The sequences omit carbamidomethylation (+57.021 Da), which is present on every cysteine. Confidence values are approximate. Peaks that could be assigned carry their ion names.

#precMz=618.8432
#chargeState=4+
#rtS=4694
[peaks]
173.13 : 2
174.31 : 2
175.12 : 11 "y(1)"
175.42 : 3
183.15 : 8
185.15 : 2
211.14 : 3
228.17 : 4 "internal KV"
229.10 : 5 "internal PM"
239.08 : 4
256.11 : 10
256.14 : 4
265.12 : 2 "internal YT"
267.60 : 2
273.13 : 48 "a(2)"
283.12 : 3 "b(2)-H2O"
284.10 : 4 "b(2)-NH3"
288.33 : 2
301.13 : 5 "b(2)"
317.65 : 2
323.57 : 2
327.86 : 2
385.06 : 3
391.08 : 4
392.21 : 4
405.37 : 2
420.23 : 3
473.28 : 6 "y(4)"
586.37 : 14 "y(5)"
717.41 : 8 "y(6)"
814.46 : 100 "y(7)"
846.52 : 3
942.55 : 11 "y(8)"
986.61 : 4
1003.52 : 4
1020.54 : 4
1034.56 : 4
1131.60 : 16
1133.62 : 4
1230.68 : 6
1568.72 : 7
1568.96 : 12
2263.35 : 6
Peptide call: NWPWWRLYTKVKPMLNIAR, 90%
Molecular formula: C119H178N32O24S
Theoretical neutral mass: 2471.3412 Da
Bonds covered: 7 of 18
Measured neutral mass: 2471.344 Da
Stretches of unproven order: N1-W2, P3-V11, N16-A18

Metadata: Source organism: Schistosoma mansoni. Experimental condition: material: esophageal fragment; time: adult, 45 days after mouse infection. The protein sample was treated with trypsin for digestion.